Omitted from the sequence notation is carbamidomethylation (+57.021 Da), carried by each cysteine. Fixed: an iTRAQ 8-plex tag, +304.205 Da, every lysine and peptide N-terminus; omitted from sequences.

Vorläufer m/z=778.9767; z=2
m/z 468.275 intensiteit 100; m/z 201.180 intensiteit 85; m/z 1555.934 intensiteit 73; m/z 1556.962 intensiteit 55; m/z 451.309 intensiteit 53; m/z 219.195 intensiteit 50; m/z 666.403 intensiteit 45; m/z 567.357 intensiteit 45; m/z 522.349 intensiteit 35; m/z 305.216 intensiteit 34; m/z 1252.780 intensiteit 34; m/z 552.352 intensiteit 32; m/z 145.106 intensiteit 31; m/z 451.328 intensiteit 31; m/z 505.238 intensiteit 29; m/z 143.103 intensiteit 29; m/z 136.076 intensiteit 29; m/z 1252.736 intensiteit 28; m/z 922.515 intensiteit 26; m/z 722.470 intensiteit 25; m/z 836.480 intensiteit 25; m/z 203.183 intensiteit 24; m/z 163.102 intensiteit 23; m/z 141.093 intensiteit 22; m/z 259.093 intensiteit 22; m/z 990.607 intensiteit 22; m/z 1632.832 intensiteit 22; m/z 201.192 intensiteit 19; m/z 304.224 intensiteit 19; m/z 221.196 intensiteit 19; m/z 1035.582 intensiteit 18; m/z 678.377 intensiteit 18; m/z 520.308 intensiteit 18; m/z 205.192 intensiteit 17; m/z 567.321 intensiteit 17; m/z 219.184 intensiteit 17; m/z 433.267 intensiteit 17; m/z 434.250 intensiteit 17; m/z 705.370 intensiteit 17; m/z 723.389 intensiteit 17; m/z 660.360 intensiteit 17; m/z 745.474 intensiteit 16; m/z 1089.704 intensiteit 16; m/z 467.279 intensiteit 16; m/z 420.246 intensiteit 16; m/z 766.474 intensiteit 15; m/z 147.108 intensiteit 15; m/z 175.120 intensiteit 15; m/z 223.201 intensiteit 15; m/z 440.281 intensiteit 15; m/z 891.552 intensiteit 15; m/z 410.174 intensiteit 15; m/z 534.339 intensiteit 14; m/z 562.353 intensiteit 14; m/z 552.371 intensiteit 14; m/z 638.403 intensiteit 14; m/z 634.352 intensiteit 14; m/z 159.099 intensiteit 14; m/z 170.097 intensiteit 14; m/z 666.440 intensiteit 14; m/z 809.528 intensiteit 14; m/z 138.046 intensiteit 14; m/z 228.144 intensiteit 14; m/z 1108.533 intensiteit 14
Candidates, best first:
1. YVVQQLAK | 98%
Modifications: only the fixed ones; Error: -10.2 ppm; Matched intensity: 25%; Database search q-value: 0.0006; Species: Arachis hypogaea
Peaks accounted for: {"136.076": "Y immonium", "440.281": "a1", "451.309": "y1", "468.275": "b1", "522.349": "y2", "638.403": "a3", "666.403": "b3", "745.474": "y4-H2O", "891.552": "y5", "922.515": "b5", "990.607": "y6", "1035.582": "b6", "1089.704": "y7"}

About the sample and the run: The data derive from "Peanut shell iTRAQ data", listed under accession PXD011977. This sample is of Arachis hypogaea origin. Sample conditions: run type: fraction series; material: shell; extract: high-pH reversed-phase peptide fraction; itraq channels: mixed treatment conditions. Cleavage enzyme: trypsin. Source instrument: TripleTOF 5600.